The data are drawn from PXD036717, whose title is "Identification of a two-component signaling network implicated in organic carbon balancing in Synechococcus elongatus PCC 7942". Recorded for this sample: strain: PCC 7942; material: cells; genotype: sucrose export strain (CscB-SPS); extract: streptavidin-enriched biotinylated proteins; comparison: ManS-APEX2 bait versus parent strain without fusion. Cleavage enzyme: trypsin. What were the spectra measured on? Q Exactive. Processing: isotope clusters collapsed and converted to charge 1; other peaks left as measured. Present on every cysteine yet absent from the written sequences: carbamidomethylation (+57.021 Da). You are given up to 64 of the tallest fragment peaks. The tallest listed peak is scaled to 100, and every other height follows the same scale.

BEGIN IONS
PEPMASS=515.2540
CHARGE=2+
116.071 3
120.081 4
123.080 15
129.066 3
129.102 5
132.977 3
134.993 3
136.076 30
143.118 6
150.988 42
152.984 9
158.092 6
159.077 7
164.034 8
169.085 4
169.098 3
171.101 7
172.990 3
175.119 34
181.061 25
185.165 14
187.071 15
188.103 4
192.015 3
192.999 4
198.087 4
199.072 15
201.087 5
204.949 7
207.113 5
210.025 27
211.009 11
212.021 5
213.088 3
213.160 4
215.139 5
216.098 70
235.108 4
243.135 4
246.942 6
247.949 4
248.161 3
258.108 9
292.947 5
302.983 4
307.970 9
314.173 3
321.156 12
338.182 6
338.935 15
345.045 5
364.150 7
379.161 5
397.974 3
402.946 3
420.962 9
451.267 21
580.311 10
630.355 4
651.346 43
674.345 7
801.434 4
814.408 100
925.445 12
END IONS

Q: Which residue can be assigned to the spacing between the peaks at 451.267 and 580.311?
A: Between the peaks lies a gap of 129.044, matching glutamate (E), for which the residue mass is 129.043.

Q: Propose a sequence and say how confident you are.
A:
* SQYAELYR (prob. 99%)

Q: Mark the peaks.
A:
imm Y: 136.076
y1-NH3: 158.092
y1: 175.119
a2: 188.103
b2-H2O: 198.087
b2-NH3: 199.072
int(AE): 201.087
int(YA-CO): 207.113
int(EL-CO): 215.139
b2: 216.098
int(YA): 235.108
int(EL): 243.135
int(AEL): 314.173
y2-NH3: 321.156
y2: 338.182
int(YAE): 364.150
b3: 379.161
y3: 451.267
y4: 580.311
y5: 651.346
y6: 814.408
y7-NH3: 925.445

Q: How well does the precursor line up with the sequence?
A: Calculated m/z: 515.2536; error: +0.7 ppm.

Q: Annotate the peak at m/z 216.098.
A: You are looking at b2 at m/z 216.098, which corresponds to the first 2 residues (SQ), charge 1+.

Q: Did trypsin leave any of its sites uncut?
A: There are none.

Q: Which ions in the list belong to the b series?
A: b2 and b3.